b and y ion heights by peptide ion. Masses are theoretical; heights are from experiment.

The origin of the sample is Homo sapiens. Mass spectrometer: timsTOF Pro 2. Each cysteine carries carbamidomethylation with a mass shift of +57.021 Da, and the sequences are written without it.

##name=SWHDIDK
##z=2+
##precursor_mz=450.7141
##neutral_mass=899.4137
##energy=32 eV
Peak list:
411.1775 66 b3, 490.2508 62 y4, 526.2045 81 b4, 627.3097 100 y5, 639.2885 27 b5, 754.3155 12 b6

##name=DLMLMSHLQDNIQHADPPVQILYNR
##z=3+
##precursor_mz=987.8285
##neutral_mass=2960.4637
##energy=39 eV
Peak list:
360.1588 67 b3, 473.2428 100 b4, 550.3166 20 y9++, 565.3093 41 y4, 691.3154 71 b6, 770.3683 46 b13++, 806.4519 35 y6, 874.4164 88 b15++,
931.9298 42 b16++, 941.4583 66 b8, 980.4562 39 b17++, 1067.5557 35 y18++, 1099.6259 35 y9, 1136.0851 29 y19++, 1179.6011 37 y20++, 1285.6899 31 y11,
1411.6708 21 b12, 1422.7488 27 y12

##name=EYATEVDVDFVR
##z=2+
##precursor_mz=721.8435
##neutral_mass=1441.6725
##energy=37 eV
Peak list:
274.1874 18 y2, 293.1132 19 b2, 364.1503 29 b3, 421.2558 27 y3, 465.1980 27 b4, 536.2827 43 y4, 594.2406 32 b5, 635.3511 60 y5,
693.3090 22 b6, 750.3781 50 y6, 808.3359 11 b7, 849.4465 100 y7, 978.4891 29 y8, 1079.5367 24 y9, 1150.5739 32 y10

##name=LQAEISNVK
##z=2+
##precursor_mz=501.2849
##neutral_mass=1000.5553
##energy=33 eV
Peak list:
242.1499 48 b2, 360.2242 63 y3, 447.2562 45 y4, 560.3402 100 y5, 689.3828 25 y6, 760.4199 48 y7, 855.4570 36 b8, 888.4785 27 y8

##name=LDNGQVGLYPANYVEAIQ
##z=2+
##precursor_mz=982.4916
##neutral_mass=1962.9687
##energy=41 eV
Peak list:
627.3097 89 b6, 722.3719 76 y6, 797.4152 12 b8, 836.4149 100 y7, 960.4785 64 b9, 1004.5048 62 y9, 1167.5681 14 y10, 1242.6113 70 b12

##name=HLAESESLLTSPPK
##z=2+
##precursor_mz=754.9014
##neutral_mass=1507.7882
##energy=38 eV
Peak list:
244.1656 63 y2, 251.1503 51 b2, 341.2183 83 y3, 428.2504 68 y4, 451.2299 49 b4, 529.2980 85 y5, 538.2620 66 b5, 667.3046 48 b6,
754.3366 11 b7, 755.4662 32 y7, 842.4982 42 y8, 867.4207 21 b8, 971.5408 32 y9, 980.5048 100 b9, 1058.5729 9 y10, 1081.5524 26 b10,
1168.5845 83 b11, 1187.6154 68 y11, 1258.6525 31 y12, 1371.7366 11 y13

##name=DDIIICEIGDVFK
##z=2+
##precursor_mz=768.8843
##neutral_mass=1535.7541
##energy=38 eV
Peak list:
231.0612 87 b2, 294.1812 80 y2, 344.1452 51 b3, 457.2293 100 b4, 508.2766 10 y4, 565.2980 46 y5, 570.3134 60 b5, 678.3821 69 y6,
807.4247 59 y7, 859.3866 25 b7, 967.4553 94 y8, 1029.4921 49 b9, 1080.5394 65 y9, 1193.6234 80 y10, 1390.6559 41 b12

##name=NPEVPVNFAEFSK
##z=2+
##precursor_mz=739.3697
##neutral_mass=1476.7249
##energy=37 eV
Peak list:
212.1030 22 b2, 234.1448 9 y2, 341.1456 72 b3, 381.2133 12 y3, 440.2140 50 b4, 510.2558 12 y4, 537.2667 6 b5, 581.2930 13 y5,
636.3351 8 b6, 728.3614 16 y6, 750.3781 10 b7, 842.4043 8 y7, 897.4465 9 b8, 941.4727 12 y8, 968.4836 1 b9, 1038.5255 100 y9,
1097.5262 5 b10, 1137.5939 9 y10, 1266.6365 18 y11

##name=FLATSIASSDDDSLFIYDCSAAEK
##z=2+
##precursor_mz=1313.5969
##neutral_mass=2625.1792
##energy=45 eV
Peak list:
665.2923 45 y6, 704.3978 39 b7, 780.3193 75 y7, 791.4298 67 b8, 943.3826 100 y8, 1056.4667 58 y9, 1403.6511 57 y12

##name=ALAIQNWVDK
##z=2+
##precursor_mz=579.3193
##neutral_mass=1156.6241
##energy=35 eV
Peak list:
256.1656 67 b3, 262.1397 39 y2, 361.2082 63 y3, 547.2875 50 y4, 661.3304 27 y5, 789.3890 100 y6, 797.4305 31 b7, 902.4730 91 y7,
973.5101 64 y8

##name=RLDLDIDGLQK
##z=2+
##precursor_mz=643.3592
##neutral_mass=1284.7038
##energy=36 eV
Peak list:
385.2194 87 b3, 560.3038 81 y5, 613.3304 71 b5, 673.3879 72 y6, 726.4145 74 b6, 788.4149 62 y7, 841.4414 13 b7, 898.4629 100 b8,
1011.5469 88 b9, 1139.6055 19 b10

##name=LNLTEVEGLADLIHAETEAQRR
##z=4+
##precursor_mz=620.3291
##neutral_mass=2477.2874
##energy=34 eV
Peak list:
228.1343 47 b2, 341.2183 23 b3, 442.2660 49 b4, 549.2759 53 y9++, 605.8180 98 y10++, 662.3600 70 y11++, 719.8735 53 y12++, 755.3920 71 y13++,
811.9341 57 y14++, 840.4448 100 y15++, 856.4411 38 b8, 904.9661 43 y16++, 910.4755 17 b17++, 954.5003 45 y17++, 960.4857 8 y8, 1074.5446 65 b20++,
1097.5447 38 y9